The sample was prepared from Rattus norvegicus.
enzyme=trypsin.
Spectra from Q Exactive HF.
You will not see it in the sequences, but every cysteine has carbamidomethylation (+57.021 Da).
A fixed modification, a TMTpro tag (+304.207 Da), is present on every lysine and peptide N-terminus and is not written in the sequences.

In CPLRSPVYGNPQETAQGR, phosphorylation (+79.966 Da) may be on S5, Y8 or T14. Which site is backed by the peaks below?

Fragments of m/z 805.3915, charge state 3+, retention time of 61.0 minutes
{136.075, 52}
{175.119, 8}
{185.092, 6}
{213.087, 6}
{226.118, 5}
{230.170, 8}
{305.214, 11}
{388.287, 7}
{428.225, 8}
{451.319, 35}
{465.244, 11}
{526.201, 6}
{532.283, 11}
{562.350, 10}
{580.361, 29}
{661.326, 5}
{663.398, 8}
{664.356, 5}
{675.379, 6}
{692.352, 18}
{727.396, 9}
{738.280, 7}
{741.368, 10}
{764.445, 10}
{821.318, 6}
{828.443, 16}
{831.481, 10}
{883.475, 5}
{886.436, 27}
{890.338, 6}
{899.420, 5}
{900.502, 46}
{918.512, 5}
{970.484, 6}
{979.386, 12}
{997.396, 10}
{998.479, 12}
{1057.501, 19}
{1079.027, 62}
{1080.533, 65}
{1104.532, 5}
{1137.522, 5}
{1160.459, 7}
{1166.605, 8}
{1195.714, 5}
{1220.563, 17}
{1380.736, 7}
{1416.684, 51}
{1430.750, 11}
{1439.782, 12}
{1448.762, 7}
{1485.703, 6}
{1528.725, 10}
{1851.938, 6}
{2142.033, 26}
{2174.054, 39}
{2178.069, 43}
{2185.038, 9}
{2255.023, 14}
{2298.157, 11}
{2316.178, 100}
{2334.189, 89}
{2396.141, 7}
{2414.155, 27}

The answer is S5, corresponding to CPLRS[Phospho]PVYGNPQETAQGR. The modification must be on S5, not on Y8, to fit b5 at 998.479, y11 at 1220.563 and y13 at 1416.684. Ion evidence (y8 at 886.436, y10 at 1057.501 and y13 at 1416.684) fits S5, not T14.

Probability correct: 0.99
Matched peaks: 136.075: immonium Y; 1416.684: y13; 900.502: b5-H3PO4; 886.436: y8; 2414.155: precursor; 1057.501: y10; 1220.563: y11; 998.479: b5; 465.244: b1; 532.283: y5; 1430.750: b10-H3PO4; 305.214: whole tag; 831.481: b4; 1528.725: b10; 175.119: y1; 970.484: a5; 675.379: b3; 1851.938: y17-H3PO4; 1485.703: y14-H3PO4; 661.326: y6